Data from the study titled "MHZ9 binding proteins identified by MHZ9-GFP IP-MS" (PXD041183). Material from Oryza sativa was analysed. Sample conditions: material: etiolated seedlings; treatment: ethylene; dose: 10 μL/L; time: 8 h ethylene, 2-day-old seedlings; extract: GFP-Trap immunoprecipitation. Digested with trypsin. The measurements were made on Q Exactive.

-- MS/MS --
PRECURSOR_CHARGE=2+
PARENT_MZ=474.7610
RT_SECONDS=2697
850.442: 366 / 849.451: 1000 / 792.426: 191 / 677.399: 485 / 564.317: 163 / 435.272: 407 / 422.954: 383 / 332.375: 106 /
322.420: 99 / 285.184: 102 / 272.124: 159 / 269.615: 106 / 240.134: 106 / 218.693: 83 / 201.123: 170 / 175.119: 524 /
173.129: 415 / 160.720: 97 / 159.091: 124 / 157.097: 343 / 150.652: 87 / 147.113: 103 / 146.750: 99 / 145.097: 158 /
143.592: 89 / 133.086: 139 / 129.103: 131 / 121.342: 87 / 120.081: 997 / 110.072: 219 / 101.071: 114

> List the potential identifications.
VGDLELFR
Match probability: 99%
Competing matches: none

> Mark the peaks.
immonium F at 120.081, a2 at 129.103, b2 at 157.097, y1 at 175.119, b3 at 272.124, y3 at 435.272, y4 at 564.317, y5 at 677.399, y6 at 792.426, y7 at 849.451

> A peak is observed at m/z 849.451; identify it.
The identity of the m/z 849.451 peak is y7: the last 7 residues (GDLELFR), charge 1+.